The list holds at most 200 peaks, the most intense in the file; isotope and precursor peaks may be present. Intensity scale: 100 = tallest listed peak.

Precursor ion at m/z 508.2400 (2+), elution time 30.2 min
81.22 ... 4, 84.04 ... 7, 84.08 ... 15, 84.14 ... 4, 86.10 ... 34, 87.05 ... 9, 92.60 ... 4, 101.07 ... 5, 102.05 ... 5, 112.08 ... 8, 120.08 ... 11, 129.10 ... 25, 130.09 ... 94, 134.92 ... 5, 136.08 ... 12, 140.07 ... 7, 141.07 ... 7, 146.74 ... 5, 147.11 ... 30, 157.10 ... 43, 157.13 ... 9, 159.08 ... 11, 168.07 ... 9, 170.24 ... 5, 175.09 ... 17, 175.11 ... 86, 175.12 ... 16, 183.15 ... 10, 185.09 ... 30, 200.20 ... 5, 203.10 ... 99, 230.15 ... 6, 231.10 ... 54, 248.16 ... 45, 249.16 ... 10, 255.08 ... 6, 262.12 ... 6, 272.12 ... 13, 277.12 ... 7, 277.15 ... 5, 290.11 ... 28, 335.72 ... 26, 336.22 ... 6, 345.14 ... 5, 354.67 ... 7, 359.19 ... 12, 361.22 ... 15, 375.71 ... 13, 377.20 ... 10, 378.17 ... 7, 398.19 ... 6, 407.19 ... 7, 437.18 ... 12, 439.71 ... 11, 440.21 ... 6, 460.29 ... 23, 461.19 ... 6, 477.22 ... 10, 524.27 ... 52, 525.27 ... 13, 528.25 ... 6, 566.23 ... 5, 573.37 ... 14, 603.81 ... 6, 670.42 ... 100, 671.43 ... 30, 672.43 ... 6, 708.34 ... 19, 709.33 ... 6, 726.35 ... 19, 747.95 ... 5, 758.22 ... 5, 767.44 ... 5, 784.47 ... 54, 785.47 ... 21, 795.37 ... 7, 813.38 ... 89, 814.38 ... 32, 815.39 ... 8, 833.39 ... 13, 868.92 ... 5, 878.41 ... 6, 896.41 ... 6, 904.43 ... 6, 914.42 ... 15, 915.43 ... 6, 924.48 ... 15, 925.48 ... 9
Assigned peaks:
- 147.11: y1
- 248.16: y2
- 377.20: y3
- 524.27: y4
- 726.35: y5
- 813.38: y6
- 407.19: y6++
- 914.42: y7
- 203.10: b2
- 129.10: y1-H2O
- 130.09: y1-NH3
- 230.15: y2-H2O
- 359.19: y3-H2O
- 708.34: y5-H2O
- 354.67: y5-H2O++
- 795.37: y6-H2O
- 398.19: y6-H2O++
- 896.41: y7-H2O
- 185.09: b2-H2O
- 272.12: b3-H2O
- 175.11: a2
- 231.10: internal ET
- 262.12: internal SW(+15.99)-CO
- 277.12: internal FE
- 290.11: internal SW(+15.99)
- 378.17: internal FET
- 437.18: internal SW(+15.99)F
- 566.23: internal SW(+15.99)FE
- 84.04: immonium E-H2O
- 84.08: immonium K-NH3
- 102.05: immonium E
- 120.08: immonium F
- 525.27: y4 13C
- 709.33: y5-H2O 13C
- 814.38: y6 13C
- 815.39: y6 13C2
- 915.43: y7 13C
Likeliest peptide: TTSW(+15.99)FETK (confidence 0.90)
PTMs: oxidation on W4; Formula: C46H66N10O16; Explained intensity: 57%; Backbone bonds with an ion: 7 of 7; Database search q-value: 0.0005

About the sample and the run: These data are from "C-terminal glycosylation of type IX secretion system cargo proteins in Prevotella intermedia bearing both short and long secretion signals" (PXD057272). The biological material was derived from Prevotella intermedia ATCC 25611 = DSM 20706. Sample details: strain: ATCC 25611; medium: brain-heart infusion and tryptic soy broth with hemin, vitamin K and cysteine; time: 24 h growth. Proteolysis was carried out with trypsin. Data were collected on Orbitrap Fusion Lumos.